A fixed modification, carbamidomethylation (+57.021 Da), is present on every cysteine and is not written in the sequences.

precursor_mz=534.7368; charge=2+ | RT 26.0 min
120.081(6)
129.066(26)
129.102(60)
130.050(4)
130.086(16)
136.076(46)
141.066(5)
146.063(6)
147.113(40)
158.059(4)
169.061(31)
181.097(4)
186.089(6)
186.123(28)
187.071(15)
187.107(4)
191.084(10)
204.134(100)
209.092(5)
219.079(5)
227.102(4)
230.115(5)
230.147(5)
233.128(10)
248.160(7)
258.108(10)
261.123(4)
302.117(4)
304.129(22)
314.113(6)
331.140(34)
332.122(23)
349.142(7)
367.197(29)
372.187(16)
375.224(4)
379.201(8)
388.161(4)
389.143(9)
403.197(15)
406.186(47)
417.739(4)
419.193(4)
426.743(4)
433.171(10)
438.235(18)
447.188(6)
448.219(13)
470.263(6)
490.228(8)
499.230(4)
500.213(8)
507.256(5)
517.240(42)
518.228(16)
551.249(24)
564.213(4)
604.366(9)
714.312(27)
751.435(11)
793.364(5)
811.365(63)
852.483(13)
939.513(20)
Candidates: {"AGEPYGDMTK": "99%"}
Modifications: none
Theoretical neutral mass: 1067.4594 Da
Error: -0.3 ppm
Explained intensity: 43%
Cleavages seen: 7 of 9
Protein match: Ribonuclease A-domain domain-containing protein (A0A8C4EP39)
Protein's organism: Dicentrarchus labrax
Neutral mass: 1067.459 Da
Stretches of unproven order: A1-G2, G6-D7
What each peak is:
120.081(6) [?]
129.066(26) [b2]
129.102(60) [y1-H2O]
130.050(4) [?]
130.086(16) [y1-NH3]
136.076(46) [imm Y]
141.066(5) [?]
146.063(6) [?]
147.113(40) [y1]
158.059(4) [?]
169.061(31) [?]
181.097(4) [?]
186.089(6) [?]
186.123(28) [?]
187.071(15) [?]
187.107(4) [?]
191.084(10) [?]
204.134(100) [?]
209.092(5) [?]
219.079(5) [?]
227.102(4) [?]
230.115(5) [a3]
230.147(5) [y2-H2O]
233.128(10) [?]
248.160(7) [y2]
258.108(10) [b3]
261.123(4) [?]
302.117(4) [?]
304.129(22) [?]
314.113(6) [?]
331.140(34) [?]
332.122(23) [?]
349.142(7) [y6-NH3^2]
367.197(29) [?]
372.187(16) [?]
375.224(4) [?]
379.201(8) [y3]
388.161(4) [?]
389.143(9) [?]
403.197(15) [?]
406.186(47) [y7^2]
417.739(4) [?]
419.193(4) [?]
426.743(4) [?]
433.171(10) [internal PYGD]
438.235(18) [?]
447.188(6) [internal GEPY]
448.219(13) [?]
470.263(6) [?]
490.228(8) [a5]
499.230(4) [?]
500.213(8) [b5-H2O]
507.256(5) [?]
517.240(42) [?]
518.228(16) [b5]
551.249(24) [y5]
564.213(4) [internal PYGDM]
604.366(9) [?]
714.312(27) [y6]
751.435(11) [?]
793.364(5) [?]
811.365(63) [y7]
852.483(13) [?]
939.513(20) [?]

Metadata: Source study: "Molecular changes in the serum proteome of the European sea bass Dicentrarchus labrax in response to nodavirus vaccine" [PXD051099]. The sample comes from Dicentrarchus labrax. Conditions of this sample: material: blood serum. The proteins had been digested by trypsin. Spectrometer: Orbitrap Exploris 480.